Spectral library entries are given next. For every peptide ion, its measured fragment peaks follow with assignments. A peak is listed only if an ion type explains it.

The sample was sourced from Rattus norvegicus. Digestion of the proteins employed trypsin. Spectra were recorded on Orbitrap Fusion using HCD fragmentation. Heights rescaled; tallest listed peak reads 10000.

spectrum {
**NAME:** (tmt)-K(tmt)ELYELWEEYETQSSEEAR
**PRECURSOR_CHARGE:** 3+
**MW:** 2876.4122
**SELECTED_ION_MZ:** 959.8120
m/z (Th)|RelativeIntensity|annotation
136.0754|1932|imm. Y
158.0922|528|y1-NH3
159.0914|3013|imm. W
175.1187|2147|y1
213.0869|478|internal ET-H2O
229.1292|401|y2-NH3
230.1130|415|internal TQ
230.1698|2869|cleaved tag
231.0972|373|internal ET
246.1557|2474|y2
259.0923|516|internal EE
265.1179|913|internal YE-CO
293.1128|809|internal YE
316.1291|454|internal WE
358.7390|4023|b2++
375.1987|806|y3
415.2811|2971|b3++
496.8129|3948|b4++
561.3341|10000|b5++
587.4285|667|b1
591.2728|714|y5
617.8761|4138|b6++
678.3041|1257|y6
710.9139|1003|b7++
716.4712|1515|b2
775.4376|1545|b8++
789.3358|375|y7-NH3
801.5593|480|a3
806.3636|766|y7
829.5558|902|b3
839.9583|856|b9++
907.4106|1548|y8
964.6219|728|a4
992.6176|1013|b4
1018.4452|397|y9-H2O
1036.4531|1321|y9
1093.6643|883|a5
1121.6602|2683|b5
1199.5131|1169|y10
1234.7421|1010|b6
1328.5579|982|y11
1457.5995|580|y12
}
Probability: 99%

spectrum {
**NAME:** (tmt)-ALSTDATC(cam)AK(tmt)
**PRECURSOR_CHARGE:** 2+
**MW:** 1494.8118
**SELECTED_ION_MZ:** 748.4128
m/z (Th)|RelativeIntensity|annotation
230.1700|10000|cleaved tag
273.2122|2849|a1
301.2073|3936|b1
376.2762|2976|y1
386.2972|649|a2
414.2917|2458|b2
447.3129|1287|y2
473.3276|532|a3
483.3137|268|b3-H2O
501.3240|875|b3
574.3745|262|a4
602.3718|570|b4
607.3440|1177|y3
708.3914|598|y4
717.3985|3584|b5
779.4286|1421|y5
788.4346|738|b6
871.4750|441|b7-H2O
889.4833|817|b7
894.4537|421|y6
995.5015|526|y7
1021.5200|465|a8
1049.5145|416|b8
1082.5355|735|y8
1195.6149|433|y9
}
Probability: 99%

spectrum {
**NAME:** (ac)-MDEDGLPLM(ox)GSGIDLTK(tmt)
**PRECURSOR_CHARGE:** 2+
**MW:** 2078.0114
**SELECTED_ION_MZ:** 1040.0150
m/z (Th)|RelativeIntensity|annotation
146.0632|3424|a1
174.0581|4515|b1
230.1701|9025|cleaved tag
284.0876|2762|internal EDG-H2O
286.1395|744|internal DGL
289.0852|5675|b2
302.0983|1249|internal EDG
342.0933|2543|internal DED-H2O
358.1797|3204|internal PLM(ox)
360.1039|7680|internal DED
376.2763|9796|y1
417.1255|4006|internal DEDG
477.3237|7791|y2
515.1439|797|b4-H2O
533.1545|932|b4
572.1652|1072|b5-H2O
590.1765|1408|b5
590.4082|10000|y3
705.4356|7218|y4
818.5186|1802|y5
875.5412|4419|y6
962.5724|2197|y7
1001.5852|969|y8-H2O
1019.5942|5813|y8
1102.6302|4127|y9-CH4SO
1215.7100|703|y10-CH4SO
1312.7686|5501|y11-CH4SO
}
Probability: 99%

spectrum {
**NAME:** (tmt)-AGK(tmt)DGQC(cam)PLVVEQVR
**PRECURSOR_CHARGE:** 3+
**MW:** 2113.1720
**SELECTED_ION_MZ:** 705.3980
m/z (Th)|RelativeIntensity|annotation
158.0923|841|y1-NH3
175.1189|3416|y1
183.1491|1146|internal PL-CO
211.1441|1234|internal PL
230.1700|10000|cleaved tag
273.2121|1054|a1
301.2071|1473|b1
310.2120|781|internal PLV
349.2438|541|b3-H2O++
357.1764|589|internal VEQ
358.2471|1169|b3++
371.1747|656|internal C(cam)PL
402.2457|1497|y3
415.7605|9517|b4++
444.2711|729|b5++
508.3005|1698|b6++
531.2879|879|y4
588.3156|3730|b7++
630.3558|1320|y5
693.3836|1965|b9++
729.4235|980|y6
742.9172|1857|b10++
830.5140|788|b4
842.5081|612|y7
939.5591|2664|y8
1099.5917|922|y9
1284.6677|6548|y11
1399.6937|716|y12
}
Probability: 99%

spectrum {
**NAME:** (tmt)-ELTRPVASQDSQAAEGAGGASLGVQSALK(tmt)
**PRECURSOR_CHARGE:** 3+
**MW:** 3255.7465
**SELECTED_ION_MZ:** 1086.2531
m/z (Th)|RelativeIntensity|annotation
198.0871|560|internal SQ-H2O
216.0977|767|internal SQ
230.1701|10000|cleaved tag
269.1241|757|internal ASQ-H2O
287.1347|837|internal ASQ
331.2172|782|a1
359.2131|1619|b1
376.2763|5674|y1
444.3021|974|a2
472.2954|563|b2
489.3603|3020|y2
545.3504|885|a3
560.3973|1575|y3
573.3460|700|b3
598.2821|604|internal PVASQD
647.4297|3174|y4
663.8648|5713|b10++
707.3825|1504|b11++
712.4197|1858|b4-NH3
729.4457|985|b4
758.4624|823|y5-NH3
762.4049|948|b12-H2O++
771.4108|3669|b12++
775.4874|1807|y5
806.9287|2827|b13++
842.4482|2338|b14++
906.9691|1284|b15++
907.4710|1625|b15++ isotope
908.5403|797|b6-NH3
931.5778|2334|y7
935.4780|986|b16++
970.9984|719|b17++
979.5755|507|b7-NH3
996.6034|563|b7
1028.0173|661|b19++
1044.6603|806|y8
1098.0492|502|b21-H2O++
1131.6967|764|y9
1211.6913|511|b9
1326.7225|1326|b10
}
Probability: 99%

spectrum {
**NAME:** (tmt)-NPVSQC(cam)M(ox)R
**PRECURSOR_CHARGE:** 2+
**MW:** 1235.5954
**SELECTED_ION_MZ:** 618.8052
m/z (Th)|RelativeIntensity|annotation
133.0432|112|imm. C(cam)
158.0927|206|y1-NH3
175.1193|611|y1
230.1707|1654|cleaved tag
258.1568|164|y2-CH4SO
316.2192|1042|a1
344.2144|2267|b1
376.1300|103|internal SQC(cam)
412.2205|121|internal PVSQ
418.1877|106|y3-CH4SO
441.2677|317|b2
512.3413|382|a3
540.3366|873|b3
546.2471|120|y4-CH4SO
586.8080|10000|parent-CH4SO++
609.3582|196|b4-H2O
627.3692|581|b4
633.2794|512|y5-CH4SO
727.4326|144|a5
732.3485|231|y6-CH4SO
737.4169|206|b5-H2O
755.4279|543|b5
829.4008|2971|y7-CH4SO
887.4638|272|a6
893.4001|172|y7
915.4584|296|b6
}
Probability: 99%